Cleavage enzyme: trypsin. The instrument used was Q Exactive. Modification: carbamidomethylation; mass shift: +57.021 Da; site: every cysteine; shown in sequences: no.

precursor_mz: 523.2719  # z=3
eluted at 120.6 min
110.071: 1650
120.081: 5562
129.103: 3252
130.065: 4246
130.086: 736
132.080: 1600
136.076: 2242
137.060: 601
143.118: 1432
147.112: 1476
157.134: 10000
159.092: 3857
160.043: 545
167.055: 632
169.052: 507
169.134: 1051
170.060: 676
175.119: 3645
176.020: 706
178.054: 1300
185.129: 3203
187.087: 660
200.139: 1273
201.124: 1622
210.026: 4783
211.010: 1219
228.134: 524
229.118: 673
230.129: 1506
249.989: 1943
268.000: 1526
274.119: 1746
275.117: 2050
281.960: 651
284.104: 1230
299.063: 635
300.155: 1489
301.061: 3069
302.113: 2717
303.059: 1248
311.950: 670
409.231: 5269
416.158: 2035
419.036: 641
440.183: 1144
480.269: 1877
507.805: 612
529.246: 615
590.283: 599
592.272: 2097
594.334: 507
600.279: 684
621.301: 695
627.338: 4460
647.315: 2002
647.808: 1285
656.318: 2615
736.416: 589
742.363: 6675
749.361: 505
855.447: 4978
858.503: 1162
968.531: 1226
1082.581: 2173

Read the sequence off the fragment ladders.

The neutral mass is 1566.794 Da for the 3+ precursor at m/z 523.2719.

y ladder (C-terminus first), start = water + proton (19.018):
y1 175.119: +156.101 = R
y3 409.231: +234.112 = a mass that would fit A + Y, or F + S, or H + P
y4 480.269: +71.038 = A
y5 627.338: +147.069 = F
y6 742.363: +115.025 = D
y7 855.447: +113.084 = L/I
y8 968.531: +113.084 = L/I
y9 1082.581: +114.050 = N
From: last y ion; to: whole peptide (MH+); difference: 485.22 = an open gap

b ions read from the N-terminal end; the starting point is a proton (1.007):
b2 185.129: +184.122 = a mass that would fit A + L/I
b3 300.155: +115.026 = D
b5 600.279: +300.124 = a mass that would fit H + Y, or N + W

Joining the ladders at b 300.155 and y 1082.581: 186.07 = W

From these steps alone: [gap 184.122]DWNLLDFA[gap 234.112]R. L is written for L/I.

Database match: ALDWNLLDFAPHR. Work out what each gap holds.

- AL: calculated 184.121, observed 184.122
- PH: calculated 234.112, observed 234.112
Calculated mass 1566.794 Da; observed 1566.794 Da.

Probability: 99%
Matched peaks: y1+ +R (175.12); y3+ +PH (409.23); y4+ +A (480.27); y5+ +F (627.34); y6+ +D (742.36); y7+ +L (855.45); y8+ +L (968.53); y9+ +N (1082.58); b2+ +AL (185.13); b3+ +D (300.16); b5+ +WN (600.28); a2+ (157.13); NL-CO internal (200.14); LD-CO internal (201.12); NL internal (228.13); LD internal (229.12); DW-CO internal (274.12); DW internal (302.11); DWN internal (416.16); H immonium (110.07); F immonium (120.08); W immonium (159.09)